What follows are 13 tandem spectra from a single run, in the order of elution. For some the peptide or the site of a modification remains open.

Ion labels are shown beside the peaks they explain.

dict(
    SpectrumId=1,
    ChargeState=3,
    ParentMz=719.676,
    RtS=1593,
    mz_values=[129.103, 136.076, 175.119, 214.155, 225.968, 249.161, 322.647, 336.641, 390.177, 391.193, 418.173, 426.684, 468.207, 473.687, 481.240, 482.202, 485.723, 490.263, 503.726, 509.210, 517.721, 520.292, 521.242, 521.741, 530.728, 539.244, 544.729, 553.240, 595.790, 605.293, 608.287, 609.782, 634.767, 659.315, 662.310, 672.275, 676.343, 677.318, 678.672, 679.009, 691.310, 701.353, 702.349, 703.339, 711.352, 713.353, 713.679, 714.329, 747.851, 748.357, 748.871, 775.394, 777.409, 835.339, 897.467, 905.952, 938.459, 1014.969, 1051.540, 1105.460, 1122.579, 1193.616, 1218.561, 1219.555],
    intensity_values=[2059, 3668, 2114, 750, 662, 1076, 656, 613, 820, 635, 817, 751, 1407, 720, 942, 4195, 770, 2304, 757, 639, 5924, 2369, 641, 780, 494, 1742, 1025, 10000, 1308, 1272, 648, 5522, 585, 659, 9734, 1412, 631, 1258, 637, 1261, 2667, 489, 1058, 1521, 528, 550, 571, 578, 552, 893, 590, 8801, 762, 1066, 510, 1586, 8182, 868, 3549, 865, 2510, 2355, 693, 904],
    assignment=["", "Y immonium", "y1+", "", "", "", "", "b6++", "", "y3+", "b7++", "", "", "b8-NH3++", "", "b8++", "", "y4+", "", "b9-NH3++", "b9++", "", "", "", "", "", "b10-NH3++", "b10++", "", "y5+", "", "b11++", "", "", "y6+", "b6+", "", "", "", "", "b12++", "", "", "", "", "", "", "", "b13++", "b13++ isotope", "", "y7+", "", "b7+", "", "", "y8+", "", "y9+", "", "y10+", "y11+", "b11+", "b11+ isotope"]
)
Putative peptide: KDM[Oxidation]SGHYQAALYLGDVSER picked at isotope +1
Posterior probability: 98%
PTMs: oxidation on M3 | Molecular formula: C92H142N26O32S | Calculated mass: 2155.0004 Da

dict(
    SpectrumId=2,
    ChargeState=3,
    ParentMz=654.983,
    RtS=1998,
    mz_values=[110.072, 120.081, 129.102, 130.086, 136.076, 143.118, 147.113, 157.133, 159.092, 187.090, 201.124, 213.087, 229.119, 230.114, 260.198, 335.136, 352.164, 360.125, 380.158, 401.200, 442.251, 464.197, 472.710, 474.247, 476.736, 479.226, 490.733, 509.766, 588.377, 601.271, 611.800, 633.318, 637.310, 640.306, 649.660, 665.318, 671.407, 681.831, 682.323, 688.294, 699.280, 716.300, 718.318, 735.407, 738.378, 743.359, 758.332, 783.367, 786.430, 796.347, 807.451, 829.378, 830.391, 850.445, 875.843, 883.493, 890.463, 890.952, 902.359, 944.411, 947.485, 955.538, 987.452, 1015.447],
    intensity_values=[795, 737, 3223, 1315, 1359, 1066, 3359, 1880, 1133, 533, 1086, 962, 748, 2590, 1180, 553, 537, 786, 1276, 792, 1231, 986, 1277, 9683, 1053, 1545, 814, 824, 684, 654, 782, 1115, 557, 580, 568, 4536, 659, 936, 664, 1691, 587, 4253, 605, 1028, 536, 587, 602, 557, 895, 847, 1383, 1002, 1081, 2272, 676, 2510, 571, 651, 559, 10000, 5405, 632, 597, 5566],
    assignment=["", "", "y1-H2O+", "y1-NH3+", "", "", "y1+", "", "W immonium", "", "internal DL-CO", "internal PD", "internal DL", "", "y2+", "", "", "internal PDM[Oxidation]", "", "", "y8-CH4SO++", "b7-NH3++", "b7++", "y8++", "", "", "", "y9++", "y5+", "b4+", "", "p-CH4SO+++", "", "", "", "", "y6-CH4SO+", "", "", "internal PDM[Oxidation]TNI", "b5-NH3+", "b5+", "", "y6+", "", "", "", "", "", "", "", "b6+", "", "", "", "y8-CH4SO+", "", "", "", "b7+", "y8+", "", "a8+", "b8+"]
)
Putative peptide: WREEDLDAPDM[Oxidation]TNIIK picked at isotope +1
Posterior probability: 99%
PTMs: oxidation on M11 | Molecular formula: C84H132N22O30S | Calculated mass: 1960.9200 Da

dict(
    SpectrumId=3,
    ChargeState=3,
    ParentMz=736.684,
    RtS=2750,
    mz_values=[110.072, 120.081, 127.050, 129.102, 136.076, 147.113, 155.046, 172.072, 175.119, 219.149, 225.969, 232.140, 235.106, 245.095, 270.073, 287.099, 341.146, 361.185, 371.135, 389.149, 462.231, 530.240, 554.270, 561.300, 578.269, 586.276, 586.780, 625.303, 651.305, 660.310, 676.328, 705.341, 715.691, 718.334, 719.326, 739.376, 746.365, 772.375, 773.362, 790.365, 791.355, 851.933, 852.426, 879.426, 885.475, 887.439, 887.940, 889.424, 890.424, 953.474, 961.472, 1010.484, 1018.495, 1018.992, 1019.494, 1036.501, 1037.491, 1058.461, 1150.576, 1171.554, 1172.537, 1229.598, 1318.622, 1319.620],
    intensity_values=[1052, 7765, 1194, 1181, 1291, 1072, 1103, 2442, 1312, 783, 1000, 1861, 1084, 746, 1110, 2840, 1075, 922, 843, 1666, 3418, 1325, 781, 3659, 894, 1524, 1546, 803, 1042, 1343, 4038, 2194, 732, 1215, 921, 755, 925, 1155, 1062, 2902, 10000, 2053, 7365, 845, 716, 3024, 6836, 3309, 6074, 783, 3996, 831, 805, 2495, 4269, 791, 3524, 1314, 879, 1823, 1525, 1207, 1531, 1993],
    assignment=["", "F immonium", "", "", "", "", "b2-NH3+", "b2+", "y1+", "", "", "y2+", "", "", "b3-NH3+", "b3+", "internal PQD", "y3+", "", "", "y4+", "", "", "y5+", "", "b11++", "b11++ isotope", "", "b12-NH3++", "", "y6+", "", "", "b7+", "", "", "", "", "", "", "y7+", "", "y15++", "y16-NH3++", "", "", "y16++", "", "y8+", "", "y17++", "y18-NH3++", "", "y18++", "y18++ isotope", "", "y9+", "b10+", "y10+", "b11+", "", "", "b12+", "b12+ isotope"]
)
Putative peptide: GNDFAGRPQDLFVN[Deamidated]DVTEGR
Posterior probability: 99%
PTMs: deamidation on N14 | Molecular formula: C94H142N28O34 | Calculated mass: 2207.0243 Da

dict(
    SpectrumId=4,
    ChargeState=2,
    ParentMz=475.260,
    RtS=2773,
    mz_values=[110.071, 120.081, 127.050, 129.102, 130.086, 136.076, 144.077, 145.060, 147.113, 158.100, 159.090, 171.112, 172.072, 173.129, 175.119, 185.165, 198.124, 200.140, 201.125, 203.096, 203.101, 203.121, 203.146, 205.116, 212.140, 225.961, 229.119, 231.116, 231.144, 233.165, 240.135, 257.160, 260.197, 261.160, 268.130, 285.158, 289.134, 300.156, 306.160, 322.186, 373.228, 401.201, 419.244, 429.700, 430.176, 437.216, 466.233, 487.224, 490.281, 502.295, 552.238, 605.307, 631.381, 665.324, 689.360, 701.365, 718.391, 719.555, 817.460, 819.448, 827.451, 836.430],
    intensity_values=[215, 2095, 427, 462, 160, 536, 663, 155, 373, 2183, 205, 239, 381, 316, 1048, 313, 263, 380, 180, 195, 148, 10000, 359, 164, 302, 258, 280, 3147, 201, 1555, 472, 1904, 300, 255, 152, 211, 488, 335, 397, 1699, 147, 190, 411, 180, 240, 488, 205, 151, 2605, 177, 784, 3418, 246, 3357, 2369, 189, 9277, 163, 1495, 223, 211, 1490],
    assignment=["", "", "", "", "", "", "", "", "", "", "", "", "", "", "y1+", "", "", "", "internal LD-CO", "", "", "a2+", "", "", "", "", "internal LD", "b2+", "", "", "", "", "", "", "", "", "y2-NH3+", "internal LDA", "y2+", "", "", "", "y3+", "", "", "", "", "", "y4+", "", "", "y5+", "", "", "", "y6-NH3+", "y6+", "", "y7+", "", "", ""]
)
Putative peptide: MVLDAIMR picked at isotope +1
Posterior probability: 90%
PTMs: none | Molecular formula: C40H73N11O11S2 | Calculated mass: 947.4932 Da

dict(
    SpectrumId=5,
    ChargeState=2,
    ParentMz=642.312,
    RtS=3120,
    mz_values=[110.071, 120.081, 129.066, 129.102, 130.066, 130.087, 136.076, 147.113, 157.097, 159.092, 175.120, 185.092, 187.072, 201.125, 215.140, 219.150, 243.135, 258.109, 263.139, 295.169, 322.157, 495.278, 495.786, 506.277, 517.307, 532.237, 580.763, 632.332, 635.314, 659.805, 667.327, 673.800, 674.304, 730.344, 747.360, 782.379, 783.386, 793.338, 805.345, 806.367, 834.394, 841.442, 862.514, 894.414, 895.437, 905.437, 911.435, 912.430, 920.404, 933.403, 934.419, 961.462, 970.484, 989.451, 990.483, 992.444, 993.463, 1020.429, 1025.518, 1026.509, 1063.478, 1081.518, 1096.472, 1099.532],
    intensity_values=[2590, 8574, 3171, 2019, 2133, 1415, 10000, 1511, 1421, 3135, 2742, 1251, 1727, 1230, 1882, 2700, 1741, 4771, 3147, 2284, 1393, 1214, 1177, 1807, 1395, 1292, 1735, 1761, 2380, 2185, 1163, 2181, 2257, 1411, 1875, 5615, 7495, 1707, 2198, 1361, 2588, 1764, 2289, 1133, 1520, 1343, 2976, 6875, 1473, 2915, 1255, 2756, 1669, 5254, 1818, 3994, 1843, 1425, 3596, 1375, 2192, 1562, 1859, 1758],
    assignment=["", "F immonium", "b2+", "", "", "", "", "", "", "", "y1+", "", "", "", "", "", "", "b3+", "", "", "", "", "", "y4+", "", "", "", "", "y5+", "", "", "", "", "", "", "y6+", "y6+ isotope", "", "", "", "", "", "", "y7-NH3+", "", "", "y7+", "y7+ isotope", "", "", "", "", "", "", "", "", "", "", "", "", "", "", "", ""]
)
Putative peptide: AGELEFESLMR picked at isotope +2
Posterior probability: 99%
PTMs: none | Molecular formula: C55H88N14O19S | Calculated mass: 1280.6071 Da

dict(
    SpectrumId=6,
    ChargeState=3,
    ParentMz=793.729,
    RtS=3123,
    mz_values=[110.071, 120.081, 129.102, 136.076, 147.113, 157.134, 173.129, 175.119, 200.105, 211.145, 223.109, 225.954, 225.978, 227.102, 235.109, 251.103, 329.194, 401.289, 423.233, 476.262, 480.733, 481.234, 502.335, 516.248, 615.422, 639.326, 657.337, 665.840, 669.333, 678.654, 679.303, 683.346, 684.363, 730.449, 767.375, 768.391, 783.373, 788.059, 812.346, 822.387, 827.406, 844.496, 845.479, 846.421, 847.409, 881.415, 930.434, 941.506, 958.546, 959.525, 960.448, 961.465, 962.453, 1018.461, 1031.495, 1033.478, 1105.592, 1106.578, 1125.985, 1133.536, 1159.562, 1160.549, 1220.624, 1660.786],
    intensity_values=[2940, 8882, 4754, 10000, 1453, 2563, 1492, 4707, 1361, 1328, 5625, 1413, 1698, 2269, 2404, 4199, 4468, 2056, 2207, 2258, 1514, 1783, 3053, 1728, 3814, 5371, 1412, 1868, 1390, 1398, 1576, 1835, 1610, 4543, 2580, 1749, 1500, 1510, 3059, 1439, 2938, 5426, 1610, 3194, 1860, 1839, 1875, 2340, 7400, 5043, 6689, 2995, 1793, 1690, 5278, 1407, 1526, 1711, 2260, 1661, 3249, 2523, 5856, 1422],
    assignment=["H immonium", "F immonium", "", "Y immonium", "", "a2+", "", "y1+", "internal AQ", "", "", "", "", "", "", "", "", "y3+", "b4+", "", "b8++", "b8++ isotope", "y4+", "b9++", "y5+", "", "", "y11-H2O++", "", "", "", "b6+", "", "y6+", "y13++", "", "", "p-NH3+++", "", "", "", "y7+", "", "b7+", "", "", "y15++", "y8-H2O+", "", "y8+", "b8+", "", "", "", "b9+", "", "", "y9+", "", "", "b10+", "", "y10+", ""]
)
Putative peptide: AITHPYYNAQNFN[Deamidated]NDITLLR
Posterior probability: 35%
Also possible: AITHPYYNAQN[Deamidated]FNNDITLLR (35%); AITHPYYNAQNFNN[Deamidated]DITLLR (25%)
Same sequence; the site is what is uncertain.

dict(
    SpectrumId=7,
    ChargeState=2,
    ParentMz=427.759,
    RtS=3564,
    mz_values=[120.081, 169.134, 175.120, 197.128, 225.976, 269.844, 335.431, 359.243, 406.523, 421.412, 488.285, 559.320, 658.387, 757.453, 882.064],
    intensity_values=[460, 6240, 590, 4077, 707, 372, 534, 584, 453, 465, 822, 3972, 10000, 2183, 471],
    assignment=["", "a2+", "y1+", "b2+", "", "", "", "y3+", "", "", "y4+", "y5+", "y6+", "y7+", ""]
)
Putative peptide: PVVAEIAR
Posterior probability: 99%
PTMs: none | Molecular formula: C38H67N11O11 | Calculated mass: 853.5022 Da | Specificity: one end was not made by the enzyme

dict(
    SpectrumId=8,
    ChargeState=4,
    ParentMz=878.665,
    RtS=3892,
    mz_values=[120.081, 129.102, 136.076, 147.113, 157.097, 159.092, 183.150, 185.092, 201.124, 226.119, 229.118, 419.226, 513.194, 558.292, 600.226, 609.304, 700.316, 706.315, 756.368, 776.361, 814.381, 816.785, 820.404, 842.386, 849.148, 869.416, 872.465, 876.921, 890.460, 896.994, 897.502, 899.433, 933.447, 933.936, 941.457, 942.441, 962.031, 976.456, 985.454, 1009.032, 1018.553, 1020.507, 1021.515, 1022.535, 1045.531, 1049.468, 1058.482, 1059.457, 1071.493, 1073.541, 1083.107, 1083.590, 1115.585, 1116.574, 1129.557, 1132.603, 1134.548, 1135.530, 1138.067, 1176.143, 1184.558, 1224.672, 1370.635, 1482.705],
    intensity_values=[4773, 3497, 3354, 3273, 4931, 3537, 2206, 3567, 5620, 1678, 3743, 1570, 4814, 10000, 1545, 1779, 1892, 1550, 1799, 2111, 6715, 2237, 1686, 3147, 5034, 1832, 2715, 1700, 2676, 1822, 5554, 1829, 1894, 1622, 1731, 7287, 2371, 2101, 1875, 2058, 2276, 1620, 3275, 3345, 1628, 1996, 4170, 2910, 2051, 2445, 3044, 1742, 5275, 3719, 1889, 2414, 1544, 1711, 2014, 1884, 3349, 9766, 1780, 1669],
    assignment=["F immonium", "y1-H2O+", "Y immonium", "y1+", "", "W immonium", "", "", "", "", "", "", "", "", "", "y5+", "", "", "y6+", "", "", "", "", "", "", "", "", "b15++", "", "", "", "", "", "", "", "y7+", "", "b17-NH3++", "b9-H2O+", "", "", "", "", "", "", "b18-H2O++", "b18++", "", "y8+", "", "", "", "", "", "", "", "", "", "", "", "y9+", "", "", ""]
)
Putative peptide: SHFTDKETGQEHELIESM[Oxidation]PLLEWFANNYK picked at isotope +2
Posterior probability: 90%
PTMs: oxidation on M18 | Molecular formula: C157H229N39O51S | Calculated mass: 3508.6245 Da

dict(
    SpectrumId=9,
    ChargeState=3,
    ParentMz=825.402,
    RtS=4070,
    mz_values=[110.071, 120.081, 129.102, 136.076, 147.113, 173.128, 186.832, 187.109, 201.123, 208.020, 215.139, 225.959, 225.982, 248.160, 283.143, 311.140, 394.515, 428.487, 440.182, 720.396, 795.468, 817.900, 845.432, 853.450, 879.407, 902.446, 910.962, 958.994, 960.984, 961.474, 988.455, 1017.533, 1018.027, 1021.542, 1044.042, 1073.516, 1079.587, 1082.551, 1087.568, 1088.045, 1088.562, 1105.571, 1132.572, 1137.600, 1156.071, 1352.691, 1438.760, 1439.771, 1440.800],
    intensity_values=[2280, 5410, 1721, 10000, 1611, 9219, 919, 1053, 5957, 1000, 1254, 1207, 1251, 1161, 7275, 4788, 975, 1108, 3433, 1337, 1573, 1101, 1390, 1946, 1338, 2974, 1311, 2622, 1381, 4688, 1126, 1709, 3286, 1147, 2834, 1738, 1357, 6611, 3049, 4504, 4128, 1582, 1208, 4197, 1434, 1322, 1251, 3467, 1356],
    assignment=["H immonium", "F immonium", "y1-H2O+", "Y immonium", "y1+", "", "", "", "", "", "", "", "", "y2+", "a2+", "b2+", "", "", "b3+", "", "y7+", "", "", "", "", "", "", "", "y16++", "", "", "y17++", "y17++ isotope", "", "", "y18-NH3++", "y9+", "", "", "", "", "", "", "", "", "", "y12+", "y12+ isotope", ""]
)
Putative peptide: YFEITDEHPYVHFLSTFVTK picked at isotope +1
Posterior probability: 85%
PTMs: none | Molecular formula: C119H165N25O33 | Calculated mass: 2472.2002 Da

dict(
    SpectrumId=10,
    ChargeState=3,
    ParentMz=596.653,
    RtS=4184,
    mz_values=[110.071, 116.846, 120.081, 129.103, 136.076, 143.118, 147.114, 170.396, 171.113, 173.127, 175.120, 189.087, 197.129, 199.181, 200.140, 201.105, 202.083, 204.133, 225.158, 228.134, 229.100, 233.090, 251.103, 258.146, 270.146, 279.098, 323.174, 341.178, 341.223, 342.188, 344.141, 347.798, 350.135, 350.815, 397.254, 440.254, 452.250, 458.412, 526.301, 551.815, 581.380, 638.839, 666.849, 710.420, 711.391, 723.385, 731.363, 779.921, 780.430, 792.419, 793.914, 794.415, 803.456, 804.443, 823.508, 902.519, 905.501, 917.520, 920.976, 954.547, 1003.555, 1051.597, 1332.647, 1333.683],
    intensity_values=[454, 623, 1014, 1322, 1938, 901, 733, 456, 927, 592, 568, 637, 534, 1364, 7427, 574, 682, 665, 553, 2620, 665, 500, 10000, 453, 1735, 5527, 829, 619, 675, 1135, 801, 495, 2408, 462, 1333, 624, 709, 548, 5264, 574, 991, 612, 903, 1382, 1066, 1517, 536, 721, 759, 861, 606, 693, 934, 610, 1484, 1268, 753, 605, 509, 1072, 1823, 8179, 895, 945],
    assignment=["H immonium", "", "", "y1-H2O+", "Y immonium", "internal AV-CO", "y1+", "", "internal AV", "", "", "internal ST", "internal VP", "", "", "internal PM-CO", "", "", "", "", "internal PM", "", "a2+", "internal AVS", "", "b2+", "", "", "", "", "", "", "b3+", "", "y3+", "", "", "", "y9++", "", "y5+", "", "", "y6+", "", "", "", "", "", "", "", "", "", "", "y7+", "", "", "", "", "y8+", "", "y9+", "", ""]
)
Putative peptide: DYAVSTVPMLEALHLK picked at isotope +1
Posterior probability: 99%
PTMs: none | Molecular formula: C81H131N19O24S | Calculated mass: 1785.9335 Da

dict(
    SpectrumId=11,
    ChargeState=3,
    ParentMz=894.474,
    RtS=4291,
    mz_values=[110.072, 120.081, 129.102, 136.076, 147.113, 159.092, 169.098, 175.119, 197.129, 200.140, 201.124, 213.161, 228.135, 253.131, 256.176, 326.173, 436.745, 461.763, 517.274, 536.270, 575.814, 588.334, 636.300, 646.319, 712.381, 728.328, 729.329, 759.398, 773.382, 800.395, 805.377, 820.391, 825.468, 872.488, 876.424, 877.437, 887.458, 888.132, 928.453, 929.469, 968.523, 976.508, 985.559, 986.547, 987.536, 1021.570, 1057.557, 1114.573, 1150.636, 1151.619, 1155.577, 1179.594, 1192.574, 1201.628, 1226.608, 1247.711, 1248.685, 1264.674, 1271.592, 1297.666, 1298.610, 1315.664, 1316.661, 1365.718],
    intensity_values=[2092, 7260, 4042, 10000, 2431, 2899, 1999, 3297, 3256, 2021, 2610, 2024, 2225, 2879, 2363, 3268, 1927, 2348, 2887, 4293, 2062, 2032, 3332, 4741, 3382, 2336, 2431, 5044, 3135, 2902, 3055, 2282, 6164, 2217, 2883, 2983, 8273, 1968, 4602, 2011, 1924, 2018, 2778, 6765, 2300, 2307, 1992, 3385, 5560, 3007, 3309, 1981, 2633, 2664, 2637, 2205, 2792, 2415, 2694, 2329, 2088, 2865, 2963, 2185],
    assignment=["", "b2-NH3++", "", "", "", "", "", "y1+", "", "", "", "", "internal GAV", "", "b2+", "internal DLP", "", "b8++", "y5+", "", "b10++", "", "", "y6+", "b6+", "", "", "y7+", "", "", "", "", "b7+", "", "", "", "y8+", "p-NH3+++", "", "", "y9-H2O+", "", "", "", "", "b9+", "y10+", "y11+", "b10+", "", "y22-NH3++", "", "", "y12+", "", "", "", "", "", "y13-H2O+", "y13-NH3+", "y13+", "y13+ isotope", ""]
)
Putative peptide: RVPPFDLPVELTNSGAVQIEVEGGR picked at isotope +2
Posterior probability: 85%
Also possible: RVPPFDLPVELTN[Deamidated]SGAVQIEVEGGR picked at isotope +1 (10%)
Deamidation and a 13C precursor both add about 1 Da.
PTMs: none | Molecular formula: C118H191N33O38 | Calculated mass: 2678.4028 Da

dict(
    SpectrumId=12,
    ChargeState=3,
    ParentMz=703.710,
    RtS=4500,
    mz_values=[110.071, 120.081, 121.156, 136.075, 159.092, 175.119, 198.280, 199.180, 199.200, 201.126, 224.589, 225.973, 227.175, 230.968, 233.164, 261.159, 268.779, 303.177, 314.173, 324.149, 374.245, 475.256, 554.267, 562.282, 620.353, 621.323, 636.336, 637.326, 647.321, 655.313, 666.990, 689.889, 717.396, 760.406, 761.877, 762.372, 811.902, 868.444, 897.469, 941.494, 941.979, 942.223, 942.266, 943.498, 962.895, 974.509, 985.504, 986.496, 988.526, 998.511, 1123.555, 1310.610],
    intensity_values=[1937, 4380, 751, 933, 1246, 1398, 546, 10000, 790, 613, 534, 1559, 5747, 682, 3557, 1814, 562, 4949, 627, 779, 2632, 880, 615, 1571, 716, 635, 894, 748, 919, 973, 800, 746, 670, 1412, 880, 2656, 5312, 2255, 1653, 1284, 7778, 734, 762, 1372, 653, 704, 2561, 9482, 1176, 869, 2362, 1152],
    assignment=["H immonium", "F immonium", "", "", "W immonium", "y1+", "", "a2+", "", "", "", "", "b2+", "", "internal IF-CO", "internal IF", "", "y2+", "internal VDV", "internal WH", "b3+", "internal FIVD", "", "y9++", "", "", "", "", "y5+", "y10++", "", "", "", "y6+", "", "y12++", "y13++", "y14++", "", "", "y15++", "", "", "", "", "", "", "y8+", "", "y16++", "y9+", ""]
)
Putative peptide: LIFIVDVWHPELTQN[Deamidated]QR
Posterior probability: 98%
PTMs: deamidation on N15 | Molecular formula: C98H149N25O27 | Calculated mass: 2108.1055 Da

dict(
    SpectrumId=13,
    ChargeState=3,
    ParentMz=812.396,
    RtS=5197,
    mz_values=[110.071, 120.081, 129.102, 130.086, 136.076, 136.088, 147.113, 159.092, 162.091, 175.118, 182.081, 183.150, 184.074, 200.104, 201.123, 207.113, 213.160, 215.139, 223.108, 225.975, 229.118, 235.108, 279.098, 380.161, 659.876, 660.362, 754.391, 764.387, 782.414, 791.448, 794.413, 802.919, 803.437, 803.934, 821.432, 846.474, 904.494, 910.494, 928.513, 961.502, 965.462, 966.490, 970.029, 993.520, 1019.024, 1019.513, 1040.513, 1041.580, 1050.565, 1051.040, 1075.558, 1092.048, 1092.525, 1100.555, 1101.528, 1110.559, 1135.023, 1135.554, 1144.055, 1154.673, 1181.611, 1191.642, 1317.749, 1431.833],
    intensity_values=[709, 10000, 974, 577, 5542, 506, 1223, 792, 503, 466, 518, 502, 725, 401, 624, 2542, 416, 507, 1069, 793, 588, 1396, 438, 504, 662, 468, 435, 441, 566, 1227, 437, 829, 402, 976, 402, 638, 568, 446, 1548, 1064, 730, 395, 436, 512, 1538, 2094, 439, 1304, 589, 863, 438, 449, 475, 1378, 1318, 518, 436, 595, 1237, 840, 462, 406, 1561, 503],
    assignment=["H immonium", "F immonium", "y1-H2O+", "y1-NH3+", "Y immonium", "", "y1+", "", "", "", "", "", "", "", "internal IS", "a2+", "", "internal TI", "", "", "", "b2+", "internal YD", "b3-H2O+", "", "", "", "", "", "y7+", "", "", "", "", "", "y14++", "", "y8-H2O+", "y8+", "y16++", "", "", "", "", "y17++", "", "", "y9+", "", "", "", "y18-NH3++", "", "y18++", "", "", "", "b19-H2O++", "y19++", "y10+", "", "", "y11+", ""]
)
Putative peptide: FSYDDDNFLYLLHTISETLK picked at isotope +1
Posterior probability: 99%
PTMs: none | Molecular formula: C113H164N24O36 | Calculated mass: 2433.1740 Da

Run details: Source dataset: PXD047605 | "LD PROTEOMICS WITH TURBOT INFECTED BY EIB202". Source organism: Scophthalmus maximus. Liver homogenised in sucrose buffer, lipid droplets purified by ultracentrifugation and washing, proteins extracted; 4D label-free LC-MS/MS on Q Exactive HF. Enzymatic digestion was performed using trypsin. Instrument: Q Exactive HF (fragmentation by HCD).